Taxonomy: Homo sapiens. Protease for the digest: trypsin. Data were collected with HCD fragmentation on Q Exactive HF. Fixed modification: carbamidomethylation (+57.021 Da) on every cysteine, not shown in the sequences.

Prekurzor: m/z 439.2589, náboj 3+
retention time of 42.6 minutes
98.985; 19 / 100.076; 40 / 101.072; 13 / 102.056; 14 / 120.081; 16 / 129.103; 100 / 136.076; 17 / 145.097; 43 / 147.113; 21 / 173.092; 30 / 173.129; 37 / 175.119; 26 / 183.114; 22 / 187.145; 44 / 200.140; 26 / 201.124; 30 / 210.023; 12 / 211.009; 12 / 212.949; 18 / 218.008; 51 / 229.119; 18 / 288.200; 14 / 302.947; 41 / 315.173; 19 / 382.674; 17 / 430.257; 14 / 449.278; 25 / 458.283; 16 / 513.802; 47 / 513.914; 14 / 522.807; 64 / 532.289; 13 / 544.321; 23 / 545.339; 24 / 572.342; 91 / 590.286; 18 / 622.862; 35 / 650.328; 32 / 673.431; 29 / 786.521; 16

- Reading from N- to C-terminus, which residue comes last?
  Arginine (R).

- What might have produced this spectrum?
  ATVEELKEKLR
Probability: 99%
Next best: none

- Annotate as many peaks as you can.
  572.342	y9++
522.807	y8++
513.802	y8-H2O++
145.097	a2+
173.129	int. TV-CO
622.862	y10++
173.092	b2+
201.124	int. TV
673.431	y5+
200.140	y3-NH3++
175.119	y1+
449.278	y7-H2O++
545.339	y4+
183.114	int. TV-H2O
229.119	int. VE
458.283	y7++
786.521	y6+
288.200	y2+
102.056	immonium E